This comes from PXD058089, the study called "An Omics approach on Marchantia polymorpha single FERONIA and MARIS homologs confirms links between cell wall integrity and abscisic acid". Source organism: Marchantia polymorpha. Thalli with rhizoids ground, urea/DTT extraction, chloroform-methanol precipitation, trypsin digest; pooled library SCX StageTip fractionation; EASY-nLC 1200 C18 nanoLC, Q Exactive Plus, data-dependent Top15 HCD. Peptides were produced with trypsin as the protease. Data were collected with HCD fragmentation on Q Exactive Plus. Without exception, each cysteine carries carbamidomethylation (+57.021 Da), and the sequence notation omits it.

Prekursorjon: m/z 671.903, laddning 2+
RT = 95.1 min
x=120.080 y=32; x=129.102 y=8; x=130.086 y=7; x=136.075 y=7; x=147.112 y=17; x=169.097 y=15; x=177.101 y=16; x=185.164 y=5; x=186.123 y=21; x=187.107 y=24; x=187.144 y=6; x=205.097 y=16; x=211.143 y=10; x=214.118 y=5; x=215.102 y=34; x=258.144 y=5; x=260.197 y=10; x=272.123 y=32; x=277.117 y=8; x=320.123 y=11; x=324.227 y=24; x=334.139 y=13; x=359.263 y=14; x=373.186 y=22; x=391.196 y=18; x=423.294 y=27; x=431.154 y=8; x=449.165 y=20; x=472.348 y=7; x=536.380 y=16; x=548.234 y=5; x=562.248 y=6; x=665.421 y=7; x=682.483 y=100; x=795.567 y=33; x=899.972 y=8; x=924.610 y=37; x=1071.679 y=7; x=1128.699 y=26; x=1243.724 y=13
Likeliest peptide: VDGFEIPLIVIK, 99%
Modifications: none
Matched intensity: 81%
Bonds covered: 10 of 11
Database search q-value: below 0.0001
Taxon: Marchantia polymorpha
Stretches of unproven order: P7-L8
Annotation:
y(1) 147.112
y(2) 260.197
y(3) 359.263
y(4) 472.348
y(6) 682.483
y(7) 795.567
y(8) 924.610
y(9) 1071.679
y(10) 1128.699
y(11) 1243.724
b(2) 215.102
b(3) 272.123
b(5) 548.234
y(1)-H2O 129.102
y(1)-NH3 130.086
a(2) 187.107
internal-GF-CO 177.101
internal-GF 205.097
internal-IP 211.143
internal-FE 277.117
internal-DGF 320.123
internal-IPL 324.227
internal-GFE 334.139
internal-PLIV 423.294
internal-DGFE 449.165
internal-PLIVI 536.380
imm. F 120.080